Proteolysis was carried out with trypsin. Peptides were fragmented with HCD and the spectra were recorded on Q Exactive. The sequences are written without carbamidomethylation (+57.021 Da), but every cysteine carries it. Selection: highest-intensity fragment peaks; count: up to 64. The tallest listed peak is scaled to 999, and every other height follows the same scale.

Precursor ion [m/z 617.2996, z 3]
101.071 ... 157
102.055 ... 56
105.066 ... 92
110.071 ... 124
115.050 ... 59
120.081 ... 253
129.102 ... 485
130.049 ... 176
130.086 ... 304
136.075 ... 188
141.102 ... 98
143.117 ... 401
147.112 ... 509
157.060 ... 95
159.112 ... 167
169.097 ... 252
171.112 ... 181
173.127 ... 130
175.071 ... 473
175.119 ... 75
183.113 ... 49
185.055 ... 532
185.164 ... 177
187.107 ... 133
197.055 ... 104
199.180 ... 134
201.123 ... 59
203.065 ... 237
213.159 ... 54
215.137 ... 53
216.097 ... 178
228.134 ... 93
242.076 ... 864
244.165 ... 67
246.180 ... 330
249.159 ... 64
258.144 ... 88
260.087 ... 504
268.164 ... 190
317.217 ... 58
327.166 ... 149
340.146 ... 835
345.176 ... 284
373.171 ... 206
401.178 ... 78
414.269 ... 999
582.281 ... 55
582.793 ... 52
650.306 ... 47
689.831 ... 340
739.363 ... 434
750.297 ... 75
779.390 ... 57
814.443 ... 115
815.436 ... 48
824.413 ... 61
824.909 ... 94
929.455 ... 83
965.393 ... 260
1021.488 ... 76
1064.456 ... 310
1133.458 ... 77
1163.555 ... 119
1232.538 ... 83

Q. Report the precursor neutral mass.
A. First m/z − 1.00728, then × 3: 1848.877 Da.

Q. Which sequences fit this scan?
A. DSGIVSQSFDERDPAVK
Match confidence: 99%

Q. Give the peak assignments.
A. 101.071 is imm. Q; 102.055 is imm. E; 120.081 is imm. F; 129.102 is y(1)-H2O; 130.086 is y(1)-NH3; 141.102 is internal-PA-CO; 143.117 is internal-GI-CO; 147.112 is y(1); 159.112 is y(3)++; 169.097 is internal-PA; 171.112 is internal-GI; 175.071 is a(2); 185.055 is b(2)-H2O; 185.164 is internal-IV-CO; 187.107 is internal-VS; 203.065 is b(2); 213.159 is internal-IV; 216.097 is internal-SQ; 242.076 is b(3)-H2O; 246.180 is y(2); 258.144 is internal-SGI; 260.087 is b(3); 268.164 is internal-PAV; 317.217 is y(3); 345.176 is a(4); 373.171 is b(4); 401.178 is internal-DER; 414.269 is y(4); 582.281 is y(10)++; 689.831 is y(12)++; 739.363 is y(13)++; 814.443 is y(7); 824.413 is y(15)++; 824.909 is y(15)++ isotope; 929.455 is y(8); 1163.555 is y(10)

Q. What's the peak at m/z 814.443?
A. The identity of the m/z 814.443 peak is y(7): the last 7 residues (ERDPAVK), charge 1+.

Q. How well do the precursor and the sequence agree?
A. -4.5 ppm, based on a calculated m/z of 617.3024.